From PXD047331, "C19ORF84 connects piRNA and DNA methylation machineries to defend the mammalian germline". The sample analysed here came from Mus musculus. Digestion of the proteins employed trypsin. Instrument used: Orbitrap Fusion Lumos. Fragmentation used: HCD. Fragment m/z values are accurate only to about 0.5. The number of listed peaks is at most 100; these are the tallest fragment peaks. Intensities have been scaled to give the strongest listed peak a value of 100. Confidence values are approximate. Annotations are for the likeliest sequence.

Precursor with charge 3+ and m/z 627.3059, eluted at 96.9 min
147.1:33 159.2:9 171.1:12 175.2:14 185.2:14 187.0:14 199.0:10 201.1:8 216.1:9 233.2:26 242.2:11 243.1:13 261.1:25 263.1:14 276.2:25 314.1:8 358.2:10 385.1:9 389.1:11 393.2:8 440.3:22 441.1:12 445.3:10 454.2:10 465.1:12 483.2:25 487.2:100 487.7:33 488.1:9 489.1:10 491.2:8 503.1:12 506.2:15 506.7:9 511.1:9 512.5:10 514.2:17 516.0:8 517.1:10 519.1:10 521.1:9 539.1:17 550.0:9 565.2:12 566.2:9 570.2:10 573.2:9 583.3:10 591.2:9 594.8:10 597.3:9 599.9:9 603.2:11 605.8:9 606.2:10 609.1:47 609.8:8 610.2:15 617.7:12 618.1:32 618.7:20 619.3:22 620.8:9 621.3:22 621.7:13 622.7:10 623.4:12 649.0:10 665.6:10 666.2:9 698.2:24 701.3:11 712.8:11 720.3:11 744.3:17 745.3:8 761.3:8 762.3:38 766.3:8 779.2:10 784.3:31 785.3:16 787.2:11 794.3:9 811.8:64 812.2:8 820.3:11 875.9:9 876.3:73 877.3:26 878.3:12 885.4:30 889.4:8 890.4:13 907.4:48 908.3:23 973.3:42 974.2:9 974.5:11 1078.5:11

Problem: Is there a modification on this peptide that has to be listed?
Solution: Yes, the peptide carries carbamidomethylation on C11.

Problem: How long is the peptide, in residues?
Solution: Residues: 16.

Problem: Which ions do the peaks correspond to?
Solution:
175.2,y1
242.2,b2
276.2,y2
389.1,b3
454.2,b8^2
487.2,y8^2
489.1,y4-NH3
506.2,y4
573.2,b5
619.3,y5
744.3,b7
779.2,y6
876.3,y7
877.3,y7 isotope
907.4,b8
908.3,b8 isotope
973.3,y8
974.2,y8 isotope

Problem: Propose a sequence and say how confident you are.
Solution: LKFPSGNYPPC[+57.0215]LDDTR
P(correct): 0.99

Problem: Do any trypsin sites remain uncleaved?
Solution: missed=1; after K2.

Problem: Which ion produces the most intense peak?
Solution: m/z 487.2 is labelled y8^2, which refers to the last 8 residues (PPCLDDTR), charge 2+.